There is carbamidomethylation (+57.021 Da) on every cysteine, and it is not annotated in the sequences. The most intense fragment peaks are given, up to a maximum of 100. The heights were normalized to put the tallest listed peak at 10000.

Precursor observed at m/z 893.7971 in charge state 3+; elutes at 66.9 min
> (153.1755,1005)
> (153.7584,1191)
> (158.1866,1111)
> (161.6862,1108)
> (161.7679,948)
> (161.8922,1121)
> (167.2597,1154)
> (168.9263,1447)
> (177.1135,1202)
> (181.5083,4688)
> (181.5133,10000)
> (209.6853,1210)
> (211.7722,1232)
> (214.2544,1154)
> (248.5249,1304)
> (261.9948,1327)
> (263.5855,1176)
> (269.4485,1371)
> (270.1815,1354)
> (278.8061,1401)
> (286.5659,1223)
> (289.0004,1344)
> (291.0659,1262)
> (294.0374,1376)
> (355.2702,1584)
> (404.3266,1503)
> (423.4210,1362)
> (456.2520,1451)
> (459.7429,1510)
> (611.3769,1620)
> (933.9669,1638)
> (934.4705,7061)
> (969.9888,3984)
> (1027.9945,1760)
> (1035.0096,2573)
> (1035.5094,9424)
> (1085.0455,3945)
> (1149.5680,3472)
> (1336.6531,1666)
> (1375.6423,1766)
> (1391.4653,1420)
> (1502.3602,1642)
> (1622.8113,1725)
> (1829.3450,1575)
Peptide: LGLVEVMAPFNYLYCHQAATLLR (prob. 0.60)
Observed mass: 2678.369 Da
Peaks accounted for: 611.38 b6, 933.97 y15^2+, 1035.01 y17^2+, 1622.81 y13

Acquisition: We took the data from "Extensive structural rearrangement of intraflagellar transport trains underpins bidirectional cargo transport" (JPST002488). Sample species: Chlamydomonas reinhardtii. Digest: trypsin. Which instrument? Orbitrap Eclipse.